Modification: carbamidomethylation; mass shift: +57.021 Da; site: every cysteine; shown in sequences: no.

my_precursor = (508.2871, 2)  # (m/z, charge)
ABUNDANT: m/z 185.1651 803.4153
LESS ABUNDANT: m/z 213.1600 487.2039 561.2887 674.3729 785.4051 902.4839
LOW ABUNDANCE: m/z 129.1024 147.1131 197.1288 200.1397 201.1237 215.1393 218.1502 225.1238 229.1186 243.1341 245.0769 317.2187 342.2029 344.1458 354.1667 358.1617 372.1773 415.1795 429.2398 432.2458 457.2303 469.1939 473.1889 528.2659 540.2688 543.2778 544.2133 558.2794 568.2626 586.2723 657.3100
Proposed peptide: LVEIEDVAK
Confidence: about even
Runners-up: LVELEDVAK (about even)
Precursor neutral mass: 1014.560 Da
Labelled peaks, assuming the first: 803.42 [y7]; 185.17 [a2]; 674.37 [y6]; 213.16 [b2]; 902.48 [y8]; 785.41 [y7-H2O]; 561.29 [y5]; 487.20 [internal EIED]; 432.25 [y4]; 218.15 [y2]; 317.22 [y3]; 342.20 [b3]; 229.12 [internal VE]; 358.16 [internal IED]; 245.08 [internal ED]; 344.15 [internal EDV]; 243.13 [internal EI]; 147.11 [y1]; 201.12 [y2-NH3]; 215.14 [internal EI-CO]; 457.23 [internal IEDV]; 543.28 [y5-H2O]; 354.17 [internal EIE-H2O]; 225.12 [internal EI-H2O]; 415.18 [internal EDVA]; 129.10 [y1-H2O]; 372.18 [internal EIE]; 200.14 [y2-H2O]

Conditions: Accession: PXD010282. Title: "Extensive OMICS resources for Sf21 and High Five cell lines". The study's record names Spodoptera frugiperda and Trichoplusia ni. Sample details: strain: High Five; material: cells; extract: tryptic peptides, high pH reversed-phase prefractionated; method: MaxQuant Andromeda peak list, HCD FTMS. The proteins underwent trypsin digestion. Note that fragments of known charge are reported as if singly charged.